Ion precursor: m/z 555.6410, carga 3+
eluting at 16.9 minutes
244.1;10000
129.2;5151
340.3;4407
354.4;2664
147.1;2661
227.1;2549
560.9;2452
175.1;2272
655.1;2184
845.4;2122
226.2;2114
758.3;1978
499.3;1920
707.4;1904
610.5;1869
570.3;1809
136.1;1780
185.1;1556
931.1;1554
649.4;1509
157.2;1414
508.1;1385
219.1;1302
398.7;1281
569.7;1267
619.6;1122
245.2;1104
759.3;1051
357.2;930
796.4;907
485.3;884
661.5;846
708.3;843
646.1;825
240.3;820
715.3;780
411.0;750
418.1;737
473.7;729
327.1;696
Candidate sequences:
  VGRADAHLGSSSVALPK (99%)
Mods: none; Chemical formula: C71H121N23O23; Theoretical neutral mass: 1663.9006 Da; Explained intensity: 63%; Source protein: Torsin-1A-interacting protein 2 (TOR1AIP2, Q8NFQ8)
Assignments:
m/z 147.1: y1 +K
m/z 244.1: y2 +P
m/z 357.2: y3 +L
m/z 845.4: y9
m/z 499.3: b5
m/z 570.3: b6 +A
m/z 707.4: b7 +H
m/z 354.4: b7++
m/z 411.0: b8++ +L
m/z 569.7: b12++
m/z 619.6: b13++ +V
m/z 655.1: b14++ +A
m/z 226.2: y2-H2O
m/z 227.1: y2-NH3
m/z 473.7: b10-H2O++
m/z 560.9: b12-H2O++
m/z 610.5: b13-H2O++
m/z 129.2: a2 or y1-H2O
m/z 157.2: b2 or b3++
m/z 708.3: b7 13C

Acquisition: The sample material stems from Homo sapiens. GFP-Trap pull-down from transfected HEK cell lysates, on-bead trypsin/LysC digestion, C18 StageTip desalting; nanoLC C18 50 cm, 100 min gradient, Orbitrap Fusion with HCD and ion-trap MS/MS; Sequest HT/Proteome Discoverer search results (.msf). Experimental condition: strain: HEK; material: cell lysate; extract: GFP-Trap immunoprecipitation, on-bead trypsin/LysC digest; time: 2 days after transfection. Proteins were proteolysed with trypsin. Spectra were acquired by HCD fragmentation; the instrument was Orbitrap Fusion. Fragment tolerance: 0.5 m/z.